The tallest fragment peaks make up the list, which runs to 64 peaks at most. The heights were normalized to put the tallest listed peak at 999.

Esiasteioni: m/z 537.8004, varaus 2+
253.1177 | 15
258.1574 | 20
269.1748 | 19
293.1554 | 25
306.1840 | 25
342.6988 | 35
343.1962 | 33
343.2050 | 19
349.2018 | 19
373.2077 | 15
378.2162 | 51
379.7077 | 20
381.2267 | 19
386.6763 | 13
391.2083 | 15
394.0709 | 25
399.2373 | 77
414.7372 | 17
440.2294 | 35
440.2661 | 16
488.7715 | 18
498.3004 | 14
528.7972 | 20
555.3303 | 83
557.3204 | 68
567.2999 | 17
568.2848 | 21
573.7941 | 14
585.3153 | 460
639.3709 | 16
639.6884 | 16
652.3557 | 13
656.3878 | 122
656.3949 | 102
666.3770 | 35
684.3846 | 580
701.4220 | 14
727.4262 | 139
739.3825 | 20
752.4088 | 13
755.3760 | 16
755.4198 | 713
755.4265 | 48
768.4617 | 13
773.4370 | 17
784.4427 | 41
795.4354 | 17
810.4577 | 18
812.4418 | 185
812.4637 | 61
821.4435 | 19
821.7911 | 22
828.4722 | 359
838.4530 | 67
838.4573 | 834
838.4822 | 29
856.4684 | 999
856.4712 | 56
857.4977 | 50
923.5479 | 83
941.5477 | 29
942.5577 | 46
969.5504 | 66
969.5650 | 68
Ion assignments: b3 at 399.2373, b4 at 585.3153, b4 2+ at 293.1554, b5 at 684.3846, b5 2+ at 342.6988, b6 at 755.4198, b6 2+ at 378.2162, b7 at 856.4684, b8 at 969.5504, y4-H2O at 373.2077, b3-H2O at 381.2267, b4-H2O at 567.2999, b4-NH3 at 568.2848, b5-H2O at 666.3770, b7-H2O at 838.4573, a4 at 557.3204, a5 at 656.3878, a6 at 727.4262, a7 at 828.4722, precursor-H2O 2+ at 528.7972
Sequence: RLEWVATIS
P(correct): 98%
Modifications: none
Molecular formula: C49H79N13O14
Calculated monoisotopic mass: 1073.5869 Da
Precursor error: -0.6 ppm
Bonds covered: 6 of 8
Neutral mass: 1073.586 Da
Cleavage: one end was not made by the enzyme
Stretches of unproven order: R1-E3

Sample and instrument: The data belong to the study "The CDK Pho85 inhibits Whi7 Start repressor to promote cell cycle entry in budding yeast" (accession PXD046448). The material is from Saccharomyces cerevisiae. Conditions of this sample: genotype: wild type. The digest was prepared with trypsin.